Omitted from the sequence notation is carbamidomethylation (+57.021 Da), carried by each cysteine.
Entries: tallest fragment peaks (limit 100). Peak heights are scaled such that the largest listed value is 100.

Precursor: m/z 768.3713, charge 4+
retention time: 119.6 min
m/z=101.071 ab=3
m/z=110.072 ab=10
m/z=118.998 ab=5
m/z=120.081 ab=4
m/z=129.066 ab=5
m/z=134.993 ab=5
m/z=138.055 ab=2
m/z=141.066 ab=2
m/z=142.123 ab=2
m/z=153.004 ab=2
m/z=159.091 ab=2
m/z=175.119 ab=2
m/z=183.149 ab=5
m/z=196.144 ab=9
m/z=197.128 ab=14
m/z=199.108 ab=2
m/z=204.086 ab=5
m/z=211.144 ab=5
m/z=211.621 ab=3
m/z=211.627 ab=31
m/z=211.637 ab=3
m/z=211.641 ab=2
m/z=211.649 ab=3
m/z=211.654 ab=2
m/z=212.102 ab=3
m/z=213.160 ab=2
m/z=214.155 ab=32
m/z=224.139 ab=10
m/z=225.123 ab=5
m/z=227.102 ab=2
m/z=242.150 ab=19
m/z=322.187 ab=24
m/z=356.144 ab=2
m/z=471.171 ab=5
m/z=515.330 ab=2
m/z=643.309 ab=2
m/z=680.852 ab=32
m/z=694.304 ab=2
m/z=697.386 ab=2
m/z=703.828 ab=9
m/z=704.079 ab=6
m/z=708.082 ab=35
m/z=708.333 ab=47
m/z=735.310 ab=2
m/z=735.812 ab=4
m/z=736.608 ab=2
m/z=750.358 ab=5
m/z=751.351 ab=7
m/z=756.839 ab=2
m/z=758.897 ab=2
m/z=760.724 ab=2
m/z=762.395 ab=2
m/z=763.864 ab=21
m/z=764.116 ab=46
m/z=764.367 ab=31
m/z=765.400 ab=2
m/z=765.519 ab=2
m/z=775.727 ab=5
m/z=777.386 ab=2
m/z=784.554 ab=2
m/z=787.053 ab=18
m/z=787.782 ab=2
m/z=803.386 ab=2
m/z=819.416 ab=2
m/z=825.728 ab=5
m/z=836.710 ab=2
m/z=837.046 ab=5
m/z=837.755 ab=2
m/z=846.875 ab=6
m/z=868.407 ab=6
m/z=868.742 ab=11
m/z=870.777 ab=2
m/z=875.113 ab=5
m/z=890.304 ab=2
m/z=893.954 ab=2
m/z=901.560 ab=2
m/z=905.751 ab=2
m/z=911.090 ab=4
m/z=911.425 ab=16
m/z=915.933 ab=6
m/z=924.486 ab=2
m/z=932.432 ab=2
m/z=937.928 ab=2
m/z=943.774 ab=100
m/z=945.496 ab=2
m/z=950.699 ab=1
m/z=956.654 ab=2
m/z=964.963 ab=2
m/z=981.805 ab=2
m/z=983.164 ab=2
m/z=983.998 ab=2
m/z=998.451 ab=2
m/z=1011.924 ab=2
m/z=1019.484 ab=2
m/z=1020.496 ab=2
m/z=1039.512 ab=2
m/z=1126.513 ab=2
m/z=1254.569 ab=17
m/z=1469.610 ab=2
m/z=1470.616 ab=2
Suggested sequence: QLPEEDFRQPPEEDLRWLPEEDFR, 90%
Modified residues: none
Molecular formula: C137H200N36O45
Bond coverage: 9 of 23
Protein: RNA-binding protein 12B (RBM12B, Q8IXT5)
Position in protein: 645-668
Observed mass: 3069.456 Da
Residues whose order the peaks leave open: Q1-L2, E5-D6, F7-Q9, P11-D14, L15-D22
Identified fragments:
101.07  a(1)
120.08  imm(F)
159.09  imm(W)
175.12  y(1)
183.15  int LP-CO
199.11  int PE-CO
211.14  int LP
214.16  a(2)
224.14  b(2)-H2O
225.12  b(2)-NH3
227.10  int PE
242.15  b(2)
322.19  y(2)
356.14  int PEE
471.17  int PEED
643.31  y(15)^3
680.85  y(10)^2
694.30  b(6)-H2O
708.08  y(22)^4
708.33  y(22)^4+i
763.86  precursor-H2O^4
764.12  precursor-NH3^4
764.37  precursor-NH3^4+i
787.05  y(18)^3
846.88  b(14)-H2O^2
868.41  y(20)^3
868.74  y(20)^3+i
911.43  y(21)^3
915.93  y(14)^2
943.77  y(22)^3
998.45  b(8)-NH3
1019.48  y(16)-H2O^2
1126.51  b(9)-NH3

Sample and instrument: Species: Homo sapiens. Experimental condition: strain: U2OS; material: cells; extract: SUMO-modified peptides enriched; method: Q Exactive HF, unfractionated; fraction: unfractionated. Digestion of the proteins employed trypsin. Fragmentation was done with HCD.